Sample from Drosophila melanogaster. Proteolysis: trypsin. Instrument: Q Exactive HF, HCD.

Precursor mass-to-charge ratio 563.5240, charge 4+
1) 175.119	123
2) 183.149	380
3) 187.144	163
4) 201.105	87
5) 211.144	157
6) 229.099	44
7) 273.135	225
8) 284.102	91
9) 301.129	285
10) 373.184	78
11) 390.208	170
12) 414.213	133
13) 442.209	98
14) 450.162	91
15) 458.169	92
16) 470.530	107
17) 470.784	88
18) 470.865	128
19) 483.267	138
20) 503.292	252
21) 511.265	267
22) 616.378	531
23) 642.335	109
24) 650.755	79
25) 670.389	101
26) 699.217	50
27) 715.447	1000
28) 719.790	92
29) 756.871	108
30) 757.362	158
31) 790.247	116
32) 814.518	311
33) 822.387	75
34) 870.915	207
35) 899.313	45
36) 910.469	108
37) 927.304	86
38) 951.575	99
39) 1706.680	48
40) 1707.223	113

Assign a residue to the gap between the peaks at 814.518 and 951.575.
With a residue mass of 137.059, histidine (H) matches the gap of 137.057.

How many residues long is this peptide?
19 amino acid residues.

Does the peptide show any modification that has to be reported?
Yes: carbamidomethylation on C9.

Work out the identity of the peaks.
mz,ion
175.12,y1 +R
390.21,y3 +NT
503.29,y4 +I
616.38,y5 +L
715.45,y6 +V
814.52,y7 +V
951.58,y8 +H
642.34,y11^2 +C(cam)GD
756.87,y13^2 +ND
822.39,y14^2 +M
870.92,y15^2 +P
211.14,b2 +PI
511.27,b4 +YH
650.76,b11^2
373.18,y3-NH3
183.15,a2
201.11,internal-PM-CO
229.10,internal-PM
273.14,internal-YH-CO
301.13,internal-YH
414.21,internal-IYH
458.17,internal-PMND

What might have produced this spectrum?
PIYHPMNDC(cam)GDHVVLINTR
Reliability: 0.99

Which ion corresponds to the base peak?
m/z 715.447: y6, the last 6 residues (VLINTR), charge 1+.

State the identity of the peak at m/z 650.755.
The ion at m/z 650.755 is b11^2, corresponding to the first 11 residues (PIYHPMNDCGD), charge 2+.